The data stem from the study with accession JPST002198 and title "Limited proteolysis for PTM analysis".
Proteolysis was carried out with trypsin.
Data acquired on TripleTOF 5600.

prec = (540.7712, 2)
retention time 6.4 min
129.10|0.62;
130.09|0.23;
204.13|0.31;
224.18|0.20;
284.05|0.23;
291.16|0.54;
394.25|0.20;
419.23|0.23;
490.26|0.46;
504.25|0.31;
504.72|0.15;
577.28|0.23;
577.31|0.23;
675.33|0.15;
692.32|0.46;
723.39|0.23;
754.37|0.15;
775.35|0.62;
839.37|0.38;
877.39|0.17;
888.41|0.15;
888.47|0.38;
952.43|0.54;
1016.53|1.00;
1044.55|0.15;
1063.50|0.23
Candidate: KLM(+15.99)DSAGASGK
Reliability: 99%
Modifications: oxidation on M3
Molecular formula: C43H77N13O17S
Calculated mass: 1079.5281 Da
Bonds covered: 8 of 10
From protein: Alpha-galactosidase (melA, P06720)
Species: Escherichia coli
Precursor neutral mass: 1079.528 Da
Order taken from the database: G7-A8, G10-K11
Fragment assignments: 130.09: y1-NH3, 204.13: y2, 224.18: b2-H2O, 291.16: y3, 419.23: y5, 490.26: y6, 504.25: b4, 692.32: y8, 839.37: y9, 877.39: b9, 952.43: y10